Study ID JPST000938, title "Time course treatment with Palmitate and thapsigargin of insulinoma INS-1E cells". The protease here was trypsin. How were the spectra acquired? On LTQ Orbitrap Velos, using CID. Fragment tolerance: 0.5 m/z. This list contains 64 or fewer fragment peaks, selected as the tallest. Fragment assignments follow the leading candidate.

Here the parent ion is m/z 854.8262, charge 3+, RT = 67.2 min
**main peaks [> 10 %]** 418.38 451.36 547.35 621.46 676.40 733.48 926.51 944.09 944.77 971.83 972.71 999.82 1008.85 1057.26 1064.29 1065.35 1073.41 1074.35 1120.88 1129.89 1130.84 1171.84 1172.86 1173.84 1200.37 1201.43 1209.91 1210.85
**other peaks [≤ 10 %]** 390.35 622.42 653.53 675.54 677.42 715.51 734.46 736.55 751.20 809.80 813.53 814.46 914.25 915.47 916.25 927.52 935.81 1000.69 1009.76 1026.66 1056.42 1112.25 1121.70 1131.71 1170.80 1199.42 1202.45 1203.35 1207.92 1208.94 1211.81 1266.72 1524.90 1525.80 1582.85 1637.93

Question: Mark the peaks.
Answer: y1+ +K(+304.21) (451.36) | y3+ +GL (621.46) | y4+ +D (736.55) | y14++ (915.47) | y15++ +G (944.09) | y16++ +E (1008.85) | y17++ +E (1073.41) | b1+ +(+304.21)-L (418.38) | b2+ +E (547.35) | b3+ +E (676.40) | b4+ +G (733.48) | b7+ +PPV (1026.66) | b14++ (914.25) | b15++ +D (971.83) | y17-H2O++ (1064.29) | b4-H2O+ (715.51) | a1+ (390.35) | y16-H2O++ or b16++ (999.82) | y3+ 13C (622.42) | b3+ 13C (677.42) | b4+ 13C (734.46)

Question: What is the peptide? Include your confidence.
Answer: {"(+304.21)-LEEGPPVTTVLTREDGLK(+304.21)": "99%"}

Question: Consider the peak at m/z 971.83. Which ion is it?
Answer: At m/z 971.83 the ion is b15++, which denotes the first 15 residues (LEEGPPVTTVLTRED), charge 2+.